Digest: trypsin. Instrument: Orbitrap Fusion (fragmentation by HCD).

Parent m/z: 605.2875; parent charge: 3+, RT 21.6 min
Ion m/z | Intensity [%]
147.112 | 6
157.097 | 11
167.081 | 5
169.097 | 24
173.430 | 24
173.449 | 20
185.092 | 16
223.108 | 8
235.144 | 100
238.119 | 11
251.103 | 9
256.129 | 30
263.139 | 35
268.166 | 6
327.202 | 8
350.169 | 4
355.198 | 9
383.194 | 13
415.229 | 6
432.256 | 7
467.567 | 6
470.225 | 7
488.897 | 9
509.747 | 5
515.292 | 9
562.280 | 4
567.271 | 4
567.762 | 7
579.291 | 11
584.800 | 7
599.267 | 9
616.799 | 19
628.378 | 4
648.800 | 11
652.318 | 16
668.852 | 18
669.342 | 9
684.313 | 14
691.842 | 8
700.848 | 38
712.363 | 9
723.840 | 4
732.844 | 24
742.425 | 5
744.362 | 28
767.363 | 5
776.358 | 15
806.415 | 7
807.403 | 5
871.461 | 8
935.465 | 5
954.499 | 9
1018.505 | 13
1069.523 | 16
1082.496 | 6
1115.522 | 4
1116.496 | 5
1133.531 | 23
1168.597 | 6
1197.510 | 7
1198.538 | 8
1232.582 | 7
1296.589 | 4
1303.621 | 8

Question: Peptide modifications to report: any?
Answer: Yes, modified as follows: oxidation on M8 and oxidation on M12.

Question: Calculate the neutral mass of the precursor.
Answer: 1812.841 Da = 3 × (m/z − 1.00728).

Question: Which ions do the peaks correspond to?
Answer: 235.144 = a2, 700.848 = y12-CH4SO 2+, 263.139 = b2, 256.129 = SPA internal, 744.362 = y13-CH4SO 2+, 732.844 = y12 2+, 616.799 = y10-CH4SO 2+, 652.318 = y11-CH4SO 2+, 776.358 = y13 2+, 684.313 = y11 2+, 383.194 = PAVD internal, 648.800 = y10 2+, 238.119 = SPA-H2O internal, 579.291 = y4, 355.198 = SPAV internal, 515.292 = y4-CH4SO, 599.267 = y9 2+, 488.897 = y12 3+, 871.461 = y7-CH4SO, 1303.621 = y11-CH4SO, 432.256 = y3, 806.415 = y6, 1197.510 = y9, 147.112 = y1, 1082.496 = y8, 415.229 = y3-NH3, 268.166 = PAV internal, 767.363 = y13-H2O 2+, 935.465 = y7, 350.169 = b3, 723.840 = y12-H2O 2+, 1296.589 = y10, 628.378 = y5-CH4SO

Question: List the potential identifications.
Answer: VYSPAVDM(ox)ENIM(ox)REK
Assignment confidence: 99%
Other possibilities: nothing close